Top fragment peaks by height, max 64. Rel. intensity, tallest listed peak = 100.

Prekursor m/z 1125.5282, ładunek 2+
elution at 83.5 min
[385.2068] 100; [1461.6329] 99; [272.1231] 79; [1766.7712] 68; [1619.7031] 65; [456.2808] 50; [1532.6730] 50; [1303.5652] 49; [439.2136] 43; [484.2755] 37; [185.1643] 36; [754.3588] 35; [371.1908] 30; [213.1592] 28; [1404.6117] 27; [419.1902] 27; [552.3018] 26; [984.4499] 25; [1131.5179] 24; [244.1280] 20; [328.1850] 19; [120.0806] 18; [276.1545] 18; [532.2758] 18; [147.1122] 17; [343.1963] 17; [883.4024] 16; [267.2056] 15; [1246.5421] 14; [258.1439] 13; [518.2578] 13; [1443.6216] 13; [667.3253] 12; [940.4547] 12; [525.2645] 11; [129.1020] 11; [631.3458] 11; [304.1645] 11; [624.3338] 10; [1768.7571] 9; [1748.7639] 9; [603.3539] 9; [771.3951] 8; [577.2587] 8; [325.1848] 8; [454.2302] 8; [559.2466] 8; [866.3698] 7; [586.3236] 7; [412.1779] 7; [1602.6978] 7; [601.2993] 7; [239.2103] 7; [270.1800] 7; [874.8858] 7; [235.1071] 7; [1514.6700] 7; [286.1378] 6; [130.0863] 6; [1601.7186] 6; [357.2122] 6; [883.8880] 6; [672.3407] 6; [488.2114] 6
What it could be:
#1 IVDGVFSAGTGDFTESDIYEK: very high
Mods: none
Theoretical neutral mass: 2249.0376 Da
Precursor mass error: +1.9 ppm
Share of listed intensity explained: 83%
Protein match: Uncharacterized protein (AXG93_1712s1150, A0A176VYW6)
Protein positions: 877-897
Organism: Marchantia polymorpha
Precursor neutral mass: 2249.042 Da
Order not fixed by the main ion series: I1-V2
Peak labels: b4 385.2068, y13 1461.6329, internal-VDG 272.1231, y16 1766.7712, y15 1619.7031, a5 456.2808, y14 1532.6730, y11 1303.5652, y3 439.2136, b5 484.2755, a2 185.1643, y6 754.3588, internal-VDGV 371.1908, b2 213.1592, y12 1404.6117, internal-DGVF 419.1902, y4 552.3018, y8 984.4499, y9 1131.5179, b3 328.1850, immonium F 120.0806, y2 276.1545, y1 147.1122, y7 883.4024, y10 1246.5421, y2-18 258.1439, y13-18 1443.6216, y5 667.3253, y1-18 129.1020, b6 631.3458, internal-GVF 304.1645, y16-18 1748.7639, b8-18 771.3951, y7-17 866.3698, y16-18(2+) 874.8858, internal-FS 235.1071, y14-18 1514.6700, y1-17 130.0863, a4 357.2122, y16(2+) 883.8880

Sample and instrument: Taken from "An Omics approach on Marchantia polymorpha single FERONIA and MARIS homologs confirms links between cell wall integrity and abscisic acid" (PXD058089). Organism(s): Marchantia polymorpha. The sample: run type: fraction series; material: thallus with rhizoids; pooled conditions: Tak-1, Tak-2, Mpfer-1, Mpmri-1; extract: strong cation exchange fractionation; fraction: SCX fraction 5. Proteolysis: trypsin. Precursors were fragmented using HCD; instrument: Q Exactive Plus.